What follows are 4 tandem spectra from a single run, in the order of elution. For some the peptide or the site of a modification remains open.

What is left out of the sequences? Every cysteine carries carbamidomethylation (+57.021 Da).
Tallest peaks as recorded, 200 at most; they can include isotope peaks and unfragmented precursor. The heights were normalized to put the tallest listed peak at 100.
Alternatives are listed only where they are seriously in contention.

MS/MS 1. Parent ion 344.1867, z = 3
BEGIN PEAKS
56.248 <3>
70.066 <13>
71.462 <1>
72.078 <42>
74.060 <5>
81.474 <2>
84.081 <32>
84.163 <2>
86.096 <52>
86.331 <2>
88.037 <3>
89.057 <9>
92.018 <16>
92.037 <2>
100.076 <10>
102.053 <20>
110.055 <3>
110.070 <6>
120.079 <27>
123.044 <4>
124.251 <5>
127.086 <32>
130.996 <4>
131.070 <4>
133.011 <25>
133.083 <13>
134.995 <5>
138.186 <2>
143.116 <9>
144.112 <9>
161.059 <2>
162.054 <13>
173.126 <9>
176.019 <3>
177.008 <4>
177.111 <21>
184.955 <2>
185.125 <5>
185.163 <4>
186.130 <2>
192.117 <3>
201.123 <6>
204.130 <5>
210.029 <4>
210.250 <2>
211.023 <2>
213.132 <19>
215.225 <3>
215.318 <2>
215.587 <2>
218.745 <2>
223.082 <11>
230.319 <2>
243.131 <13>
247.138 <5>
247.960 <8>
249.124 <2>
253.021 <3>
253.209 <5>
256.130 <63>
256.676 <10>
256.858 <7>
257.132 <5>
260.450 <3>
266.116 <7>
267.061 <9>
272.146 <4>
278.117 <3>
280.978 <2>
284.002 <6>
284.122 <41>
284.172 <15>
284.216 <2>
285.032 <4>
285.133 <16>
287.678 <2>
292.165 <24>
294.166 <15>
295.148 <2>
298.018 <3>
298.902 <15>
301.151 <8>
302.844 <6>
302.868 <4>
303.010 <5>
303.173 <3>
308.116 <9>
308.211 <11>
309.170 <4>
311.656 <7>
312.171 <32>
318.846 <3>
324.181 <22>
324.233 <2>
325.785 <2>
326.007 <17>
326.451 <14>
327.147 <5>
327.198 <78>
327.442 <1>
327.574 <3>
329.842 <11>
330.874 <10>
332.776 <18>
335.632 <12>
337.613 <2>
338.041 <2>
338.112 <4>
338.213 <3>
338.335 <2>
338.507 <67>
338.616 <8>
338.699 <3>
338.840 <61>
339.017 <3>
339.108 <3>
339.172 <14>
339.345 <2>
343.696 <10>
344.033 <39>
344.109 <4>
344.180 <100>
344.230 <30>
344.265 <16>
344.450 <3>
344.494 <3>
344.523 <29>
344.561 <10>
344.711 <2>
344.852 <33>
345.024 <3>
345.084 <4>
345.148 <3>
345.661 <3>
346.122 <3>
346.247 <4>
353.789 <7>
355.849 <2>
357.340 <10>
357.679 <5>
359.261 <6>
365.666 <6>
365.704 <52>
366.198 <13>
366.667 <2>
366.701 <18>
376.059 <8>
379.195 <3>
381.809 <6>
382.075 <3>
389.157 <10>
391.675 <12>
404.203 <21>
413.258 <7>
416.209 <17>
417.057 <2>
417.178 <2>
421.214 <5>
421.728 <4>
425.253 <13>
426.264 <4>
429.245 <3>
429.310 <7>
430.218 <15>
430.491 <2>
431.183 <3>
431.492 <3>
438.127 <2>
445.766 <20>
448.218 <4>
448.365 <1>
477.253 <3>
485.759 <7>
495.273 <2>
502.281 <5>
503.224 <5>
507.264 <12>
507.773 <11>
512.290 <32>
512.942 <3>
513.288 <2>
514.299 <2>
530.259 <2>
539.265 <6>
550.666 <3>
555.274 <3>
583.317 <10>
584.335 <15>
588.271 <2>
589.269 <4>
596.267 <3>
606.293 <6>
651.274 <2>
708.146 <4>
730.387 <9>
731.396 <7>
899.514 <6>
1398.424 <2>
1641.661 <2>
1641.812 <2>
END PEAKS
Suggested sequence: K[Carbamyl]EFASLHR [probable, 90%]
Modifications: carbamylation on K1; Molecular formula: C45H71N15O13; Calculated mass: 1029.5356 Da; Share of listed intensity explained: 33%; Source protein: ATP synthase subunit d, mitochondrial (L484_014126, W9SNX9); Location: 35-42
Peak assignments: imm(L/I) 86.10, imm(E) 102.05, imm(H) 110.07, imm(F) 120.08, a1 144.11, y3++ 213.13, b2-NH3 284.12, y5++ 292.17, y2-H2O 294.17, y2-NH3 295.15, b2 301.15, y2 312.17, precursor-NH3+++ 338.51, precursor-NH3+++ isotope 338.84, precursor-NH3+++ 2nd isotope 339.17, precursor+++ 344.18, y6++ 365.70, y7-H2O++ 421.21, y3 425.25, y7++ 430.22, b3-NH3 431.18, b3 448.22, y4 512.29, y4 isotope 513.29, y5 583.32, b5-H2O 588.27, b5-NH3 589.27, b5 606.29, y6 730.39, y6 isotope 731.40

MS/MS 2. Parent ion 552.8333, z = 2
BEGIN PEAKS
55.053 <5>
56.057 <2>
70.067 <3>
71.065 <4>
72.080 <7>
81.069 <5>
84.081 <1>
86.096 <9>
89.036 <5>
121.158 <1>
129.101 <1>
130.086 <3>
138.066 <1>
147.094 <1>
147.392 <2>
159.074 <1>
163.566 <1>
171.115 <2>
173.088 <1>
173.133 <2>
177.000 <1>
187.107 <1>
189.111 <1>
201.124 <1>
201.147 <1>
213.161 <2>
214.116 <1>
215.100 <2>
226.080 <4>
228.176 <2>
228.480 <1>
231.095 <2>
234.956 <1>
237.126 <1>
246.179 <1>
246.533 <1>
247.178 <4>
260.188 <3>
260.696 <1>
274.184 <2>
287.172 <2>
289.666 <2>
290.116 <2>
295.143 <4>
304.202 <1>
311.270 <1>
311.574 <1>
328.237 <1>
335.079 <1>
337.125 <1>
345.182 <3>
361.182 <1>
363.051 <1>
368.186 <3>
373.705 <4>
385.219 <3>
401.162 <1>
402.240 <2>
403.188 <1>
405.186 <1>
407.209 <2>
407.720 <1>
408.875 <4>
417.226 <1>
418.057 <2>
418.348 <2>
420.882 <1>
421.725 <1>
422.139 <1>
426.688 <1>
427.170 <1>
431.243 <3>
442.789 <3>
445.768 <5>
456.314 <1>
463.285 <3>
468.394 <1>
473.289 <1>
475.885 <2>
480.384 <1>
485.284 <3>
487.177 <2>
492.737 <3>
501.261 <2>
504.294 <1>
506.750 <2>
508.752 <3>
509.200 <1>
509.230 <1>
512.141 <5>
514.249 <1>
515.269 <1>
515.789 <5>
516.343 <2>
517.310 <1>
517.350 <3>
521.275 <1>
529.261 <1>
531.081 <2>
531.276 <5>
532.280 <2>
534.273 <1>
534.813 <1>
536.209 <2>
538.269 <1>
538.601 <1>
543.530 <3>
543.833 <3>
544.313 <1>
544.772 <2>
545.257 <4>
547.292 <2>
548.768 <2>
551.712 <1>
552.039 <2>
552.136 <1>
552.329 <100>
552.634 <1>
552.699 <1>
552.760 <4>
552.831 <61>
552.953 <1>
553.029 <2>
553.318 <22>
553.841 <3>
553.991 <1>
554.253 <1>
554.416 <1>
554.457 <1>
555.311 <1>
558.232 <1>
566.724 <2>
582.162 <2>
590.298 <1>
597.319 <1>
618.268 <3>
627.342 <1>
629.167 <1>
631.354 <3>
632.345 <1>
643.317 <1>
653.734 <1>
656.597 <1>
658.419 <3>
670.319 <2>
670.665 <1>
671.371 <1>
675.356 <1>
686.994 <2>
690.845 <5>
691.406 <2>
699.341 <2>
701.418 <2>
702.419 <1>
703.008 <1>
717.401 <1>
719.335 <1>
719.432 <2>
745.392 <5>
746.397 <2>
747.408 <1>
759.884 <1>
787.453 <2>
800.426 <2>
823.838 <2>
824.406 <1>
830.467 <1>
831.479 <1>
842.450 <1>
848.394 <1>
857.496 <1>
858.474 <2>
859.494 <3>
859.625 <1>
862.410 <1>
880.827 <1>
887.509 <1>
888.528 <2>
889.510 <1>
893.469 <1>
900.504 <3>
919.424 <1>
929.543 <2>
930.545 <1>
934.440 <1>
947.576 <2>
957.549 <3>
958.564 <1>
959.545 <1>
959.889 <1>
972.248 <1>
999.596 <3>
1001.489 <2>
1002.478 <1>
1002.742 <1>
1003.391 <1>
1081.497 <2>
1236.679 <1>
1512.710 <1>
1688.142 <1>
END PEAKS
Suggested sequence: RVEFVNLVK isolated at M+1 [outside chance, 35%]; or anything else [favoured, 65%]
Peak assignments: imm(V) 72.08, imm(K-NH3) 84.08, imm(L/I) 86.10, y1-H2O 129.10, y1-NH3 130.09, a2 228.18, y2 246.18, b3-NH3 368.19, b3 385.22, b4-NH3 515.27, precursor++ 552.33, b5 631.35, a6 717.40, y6 719.43, b6 745.39, b6 isotope 746.40, y7-H2O 830.47, b7 858.47, y8-H2O 929.54, y8-H2O isotope 930.55, b8 957.55

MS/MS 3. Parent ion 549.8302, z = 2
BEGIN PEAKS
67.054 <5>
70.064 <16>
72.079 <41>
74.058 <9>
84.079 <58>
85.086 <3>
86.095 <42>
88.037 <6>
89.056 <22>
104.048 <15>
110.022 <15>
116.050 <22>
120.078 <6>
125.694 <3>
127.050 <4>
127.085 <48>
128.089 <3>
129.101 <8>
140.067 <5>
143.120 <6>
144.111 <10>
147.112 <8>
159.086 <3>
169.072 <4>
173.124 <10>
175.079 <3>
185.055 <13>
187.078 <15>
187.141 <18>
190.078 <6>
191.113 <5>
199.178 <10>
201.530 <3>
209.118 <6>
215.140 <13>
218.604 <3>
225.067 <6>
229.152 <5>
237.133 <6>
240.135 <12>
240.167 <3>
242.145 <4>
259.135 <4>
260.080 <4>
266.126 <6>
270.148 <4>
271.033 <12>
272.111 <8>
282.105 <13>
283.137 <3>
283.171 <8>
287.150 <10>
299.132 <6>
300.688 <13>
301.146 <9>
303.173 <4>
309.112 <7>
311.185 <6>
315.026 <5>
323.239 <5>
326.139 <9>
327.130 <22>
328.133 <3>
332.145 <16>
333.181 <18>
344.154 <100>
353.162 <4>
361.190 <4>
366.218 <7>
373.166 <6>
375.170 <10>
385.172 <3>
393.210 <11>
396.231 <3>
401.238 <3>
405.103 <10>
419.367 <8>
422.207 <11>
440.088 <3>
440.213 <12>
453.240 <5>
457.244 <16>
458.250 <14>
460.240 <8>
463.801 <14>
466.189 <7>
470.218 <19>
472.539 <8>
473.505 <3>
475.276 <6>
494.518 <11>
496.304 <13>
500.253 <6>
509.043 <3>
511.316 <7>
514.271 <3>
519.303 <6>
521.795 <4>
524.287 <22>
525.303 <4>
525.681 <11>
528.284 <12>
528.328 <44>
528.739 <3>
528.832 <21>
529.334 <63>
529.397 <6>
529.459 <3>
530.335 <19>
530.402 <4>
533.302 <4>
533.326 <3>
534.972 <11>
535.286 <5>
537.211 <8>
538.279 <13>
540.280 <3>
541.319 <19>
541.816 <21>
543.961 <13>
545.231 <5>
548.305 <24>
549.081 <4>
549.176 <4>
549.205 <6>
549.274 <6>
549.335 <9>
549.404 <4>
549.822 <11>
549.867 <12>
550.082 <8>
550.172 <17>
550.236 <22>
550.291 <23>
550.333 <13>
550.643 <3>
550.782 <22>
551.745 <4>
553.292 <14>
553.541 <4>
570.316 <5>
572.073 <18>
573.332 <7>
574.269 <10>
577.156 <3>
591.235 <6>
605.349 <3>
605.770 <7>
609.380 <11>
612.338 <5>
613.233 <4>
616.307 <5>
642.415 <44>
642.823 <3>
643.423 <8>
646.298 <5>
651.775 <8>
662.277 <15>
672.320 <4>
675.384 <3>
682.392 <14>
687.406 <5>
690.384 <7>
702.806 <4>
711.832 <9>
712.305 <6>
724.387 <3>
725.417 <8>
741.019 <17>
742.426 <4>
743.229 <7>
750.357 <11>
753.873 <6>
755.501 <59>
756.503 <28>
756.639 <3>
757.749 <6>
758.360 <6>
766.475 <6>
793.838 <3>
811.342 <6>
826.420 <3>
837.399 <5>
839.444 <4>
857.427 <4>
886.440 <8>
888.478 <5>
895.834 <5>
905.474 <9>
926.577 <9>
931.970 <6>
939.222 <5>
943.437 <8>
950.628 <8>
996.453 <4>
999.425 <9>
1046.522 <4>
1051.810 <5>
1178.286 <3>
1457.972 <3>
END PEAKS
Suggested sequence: DGK[Carbamyl]LIPATLK [uncertain, 40%]; or anything else [uncertain, 60%]
Peak assignments: imm(P) 70.06, imm(T) 74.06, imm(K-NH3) 84.08, imm(L/I) 86.10, y1-H2O 129.10, y1 147.11, b3-H2O 326.14, b3-NH3 327.13, b3-NH3 isotope 328.13, b3 344.15, b7-NH3++ 361.19, b4-NH3 440.21, b4 457.24, y8++ 463.80, y5-H2O 511.32, y5 529.33, y5 isotope 530.34, precursor-NH3++ 541.32, precursor-NH3++ isotope 541.82, b5-NH3 553.29, b5 570.32, y6 642.42, y6 isotope 643.42, y7 755.50, y7 isotope 756.50, b8 839.44

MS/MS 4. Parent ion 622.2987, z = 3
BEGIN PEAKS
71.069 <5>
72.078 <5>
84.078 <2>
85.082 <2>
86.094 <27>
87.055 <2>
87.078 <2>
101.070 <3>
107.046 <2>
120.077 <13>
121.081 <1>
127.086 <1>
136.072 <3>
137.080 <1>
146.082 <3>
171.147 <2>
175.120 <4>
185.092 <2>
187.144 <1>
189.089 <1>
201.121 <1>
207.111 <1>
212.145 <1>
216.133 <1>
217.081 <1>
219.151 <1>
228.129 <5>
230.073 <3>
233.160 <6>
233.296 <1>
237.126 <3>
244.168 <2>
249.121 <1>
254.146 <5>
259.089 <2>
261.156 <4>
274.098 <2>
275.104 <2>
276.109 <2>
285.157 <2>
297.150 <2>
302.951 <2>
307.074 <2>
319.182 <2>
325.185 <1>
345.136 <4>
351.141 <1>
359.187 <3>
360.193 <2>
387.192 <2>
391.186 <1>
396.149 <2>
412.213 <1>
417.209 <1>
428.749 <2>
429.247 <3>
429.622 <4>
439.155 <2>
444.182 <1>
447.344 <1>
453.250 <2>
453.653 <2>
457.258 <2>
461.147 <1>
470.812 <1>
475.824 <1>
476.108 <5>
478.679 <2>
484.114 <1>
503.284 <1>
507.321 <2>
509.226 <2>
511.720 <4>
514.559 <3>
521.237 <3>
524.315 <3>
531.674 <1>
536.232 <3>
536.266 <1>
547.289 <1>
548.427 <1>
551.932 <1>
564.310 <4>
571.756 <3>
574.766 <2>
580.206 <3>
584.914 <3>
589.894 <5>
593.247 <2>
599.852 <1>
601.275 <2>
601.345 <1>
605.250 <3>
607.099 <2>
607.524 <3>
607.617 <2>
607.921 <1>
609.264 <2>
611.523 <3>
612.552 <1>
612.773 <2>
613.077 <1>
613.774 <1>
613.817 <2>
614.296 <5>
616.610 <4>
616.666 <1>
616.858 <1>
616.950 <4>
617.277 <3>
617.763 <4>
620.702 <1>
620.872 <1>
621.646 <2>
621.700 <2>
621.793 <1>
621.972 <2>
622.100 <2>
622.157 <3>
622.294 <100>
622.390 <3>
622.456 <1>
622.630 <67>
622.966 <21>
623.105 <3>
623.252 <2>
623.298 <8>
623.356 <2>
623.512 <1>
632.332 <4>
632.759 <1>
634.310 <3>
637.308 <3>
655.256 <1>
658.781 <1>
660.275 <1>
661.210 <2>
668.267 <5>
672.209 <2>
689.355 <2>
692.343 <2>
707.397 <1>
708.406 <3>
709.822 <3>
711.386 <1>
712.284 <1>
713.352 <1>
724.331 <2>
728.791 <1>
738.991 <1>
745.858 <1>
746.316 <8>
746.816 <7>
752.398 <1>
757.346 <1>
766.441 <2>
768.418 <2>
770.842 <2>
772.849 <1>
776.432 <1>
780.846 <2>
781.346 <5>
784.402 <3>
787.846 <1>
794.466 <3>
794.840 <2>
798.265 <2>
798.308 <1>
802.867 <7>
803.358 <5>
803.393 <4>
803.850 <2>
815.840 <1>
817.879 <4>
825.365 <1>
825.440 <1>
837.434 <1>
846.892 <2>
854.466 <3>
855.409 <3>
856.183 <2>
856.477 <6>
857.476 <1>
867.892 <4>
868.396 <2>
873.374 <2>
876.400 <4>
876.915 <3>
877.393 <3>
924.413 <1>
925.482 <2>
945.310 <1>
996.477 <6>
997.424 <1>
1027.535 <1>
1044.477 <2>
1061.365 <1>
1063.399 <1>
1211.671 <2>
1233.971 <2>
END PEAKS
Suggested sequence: LFIGGISYQTDEQSLR with a potassium ion in place of a proton (+37.956 Da); the site is not settled [outside chance, 35%]; or anything else [favoured, 65%]
Peak assignments: imm(L/I) 86.09, imm(Q) 101.07, imm(F) 120.08, imm(F) isotope 121.08, imm(Y) 136.07, y1 175.12, a2 233.16, b2 261.16, y4 503.28, precursor-NH3+++ 616.61, precursor-NH3+++ isotope 616.95, precursor+++ 622.29, precursor+++ isotope 622.63, precursor+++ 2nd isotope 622.97, precursor+++ 3rd isotope 623.30, y5 632.33, y10++ 632.76, y13++ 746.32, y13++ isotope 746.82, y14++ 802.87, y15-NH3++ 867.89, y15-NH3++ isotope 868.40, y15++ 876.40

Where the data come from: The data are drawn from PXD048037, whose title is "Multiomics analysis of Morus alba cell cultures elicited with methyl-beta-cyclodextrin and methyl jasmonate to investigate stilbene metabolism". This one is from Morus alba. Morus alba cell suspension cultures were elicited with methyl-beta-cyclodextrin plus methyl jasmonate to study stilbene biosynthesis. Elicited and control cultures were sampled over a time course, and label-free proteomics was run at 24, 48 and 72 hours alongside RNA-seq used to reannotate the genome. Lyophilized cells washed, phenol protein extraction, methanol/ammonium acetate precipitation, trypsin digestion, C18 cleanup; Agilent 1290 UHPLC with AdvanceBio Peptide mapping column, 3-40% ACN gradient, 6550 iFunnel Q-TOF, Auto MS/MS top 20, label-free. Experimental condition: material: suspension culture cells; extract: total protein, phenol extraction, tryptic digest. Proteolysis was carried out with trypsin. For these measurements the instrument was 6550 iFunnel Q-TOF LC/MS and fragmentation was done by CID.